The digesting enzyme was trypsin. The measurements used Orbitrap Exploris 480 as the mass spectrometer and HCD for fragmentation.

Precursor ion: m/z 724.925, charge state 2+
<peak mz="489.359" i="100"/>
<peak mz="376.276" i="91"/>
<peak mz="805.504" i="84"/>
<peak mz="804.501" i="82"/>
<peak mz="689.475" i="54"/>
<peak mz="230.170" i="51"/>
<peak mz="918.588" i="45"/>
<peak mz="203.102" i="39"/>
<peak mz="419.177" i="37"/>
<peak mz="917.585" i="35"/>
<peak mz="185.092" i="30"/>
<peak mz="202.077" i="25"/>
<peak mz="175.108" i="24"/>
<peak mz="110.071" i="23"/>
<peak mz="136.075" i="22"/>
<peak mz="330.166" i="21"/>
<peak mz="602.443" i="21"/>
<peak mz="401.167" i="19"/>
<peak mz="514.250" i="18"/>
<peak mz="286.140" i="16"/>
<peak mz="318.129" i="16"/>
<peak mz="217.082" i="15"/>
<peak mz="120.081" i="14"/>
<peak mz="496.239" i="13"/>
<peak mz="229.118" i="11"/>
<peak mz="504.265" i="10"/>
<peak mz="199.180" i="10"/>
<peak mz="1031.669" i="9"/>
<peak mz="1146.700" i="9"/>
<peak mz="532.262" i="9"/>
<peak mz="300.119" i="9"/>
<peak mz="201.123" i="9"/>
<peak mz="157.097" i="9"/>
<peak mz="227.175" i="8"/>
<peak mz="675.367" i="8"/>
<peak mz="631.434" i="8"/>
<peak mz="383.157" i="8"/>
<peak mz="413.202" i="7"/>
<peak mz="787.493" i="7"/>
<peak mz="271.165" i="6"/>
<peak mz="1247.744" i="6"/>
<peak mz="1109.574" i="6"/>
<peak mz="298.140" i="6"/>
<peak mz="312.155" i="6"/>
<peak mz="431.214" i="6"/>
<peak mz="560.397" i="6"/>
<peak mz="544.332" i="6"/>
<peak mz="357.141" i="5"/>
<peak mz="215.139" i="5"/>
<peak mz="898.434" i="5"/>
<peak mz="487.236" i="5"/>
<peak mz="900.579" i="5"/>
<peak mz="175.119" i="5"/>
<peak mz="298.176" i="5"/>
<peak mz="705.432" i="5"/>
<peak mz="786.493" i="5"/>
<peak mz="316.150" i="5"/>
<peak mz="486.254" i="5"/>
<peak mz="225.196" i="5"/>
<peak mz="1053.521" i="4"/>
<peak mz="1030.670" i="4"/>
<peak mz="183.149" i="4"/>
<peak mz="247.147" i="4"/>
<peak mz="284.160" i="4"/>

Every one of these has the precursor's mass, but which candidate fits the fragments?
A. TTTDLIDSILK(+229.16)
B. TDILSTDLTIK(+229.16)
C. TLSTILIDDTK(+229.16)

(A)
Looking at matched b and y ions, we get 10 for A, 4 for B and 2 for C.

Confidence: firm
Annotation: [(489.36, "y2"), (376.28, "y1"), (805.50, "y5 13C"), (804.50, "y5"), (689.48, "y4"), (230.17, "cleaved tag"), (203.10, "b2"), (419.18, "b4"), (917.59, "y6"), (185.09, "b2-H2O"), (175.11, "a2"), (330.17, "internal TDL"), (602.44, "y3"), (401.17, "b4-H2O"), (514.25, "b5-H2O"), (286.14, "b3-H2O"), (318.13, "internal TTD"), (217.08, "internal TD"), (229.12, "internal DL"), (504.27, "a5"), (199.18, "internal LI-CO"), (532.26, "b5"), (300.12, "internal TTD-H2O"), (201.12, "internal SI"), (227.18, "internal LI"), (298.14, "internal IDS-H2O"), (312.16, "internal TDL-H2O"), (431.21, "internal TTDL"), (786.49, "y5-H2O"), (316.15, "internal IDS"), (1030.67, "y7")]